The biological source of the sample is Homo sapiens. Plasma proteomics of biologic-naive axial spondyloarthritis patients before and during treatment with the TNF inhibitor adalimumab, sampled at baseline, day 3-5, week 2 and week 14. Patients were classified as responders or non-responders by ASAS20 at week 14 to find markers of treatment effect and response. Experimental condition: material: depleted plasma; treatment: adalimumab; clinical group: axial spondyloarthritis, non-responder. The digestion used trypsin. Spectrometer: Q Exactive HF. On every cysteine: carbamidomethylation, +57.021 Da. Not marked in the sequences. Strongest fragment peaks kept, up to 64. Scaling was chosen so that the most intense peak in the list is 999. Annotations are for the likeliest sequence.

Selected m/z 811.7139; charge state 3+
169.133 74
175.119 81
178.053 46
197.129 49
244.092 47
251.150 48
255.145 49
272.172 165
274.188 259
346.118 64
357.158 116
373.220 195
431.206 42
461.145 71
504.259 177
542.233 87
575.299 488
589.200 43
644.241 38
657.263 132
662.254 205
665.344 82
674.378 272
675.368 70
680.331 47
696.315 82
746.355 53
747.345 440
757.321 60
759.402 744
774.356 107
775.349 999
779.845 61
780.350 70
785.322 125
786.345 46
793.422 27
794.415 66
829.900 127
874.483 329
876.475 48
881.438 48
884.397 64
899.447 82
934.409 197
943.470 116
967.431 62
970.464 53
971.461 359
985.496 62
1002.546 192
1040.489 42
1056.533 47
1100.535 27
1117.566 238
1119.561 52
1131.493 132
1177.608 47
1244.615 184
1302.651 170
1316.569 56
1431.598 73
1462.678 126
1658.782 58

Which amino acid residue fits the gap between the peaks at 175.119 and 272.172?
A residue mass of 97.053, that of proline (P), matches the observed gap of 97.053.

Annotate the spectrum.
y(1) = 175.119; y(2) = 272.172; y(3) = 373.220; y(4) = 504.259; y(5) = 575.299; y(8) = 874.483; y(9) = 1002.546; y(10) = 1117.566; y(12) = 1302.651; y(13) = 1462.678; y(15) = 1658.782; y(15)++ = 829.900; b(5) = 662.254; b(6) = 775.349; b(8) = 971.461; b(9) = 1131.493; b(11) = 1316.569; b(12) = 1431.598; y(2)-NH3 = 255.145; y(10)-NH3 = 1100.535; b(5)-H2O = 644.241; b(6)-H2O = 757.321; a(6) = 747.345; a(8) = 943.470; internal-PV-CO = 169.133; internal-PV = 197.129; internal-QD = 244.092; internal-CGQ = 346.118; internal-PVC = 357.158; internal-CGQD = 461.145; internal-PVCGQD = 657.263

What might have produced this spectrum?
RQ(+0.98)ECSIPVCGQDQVTVAMTPR (95%)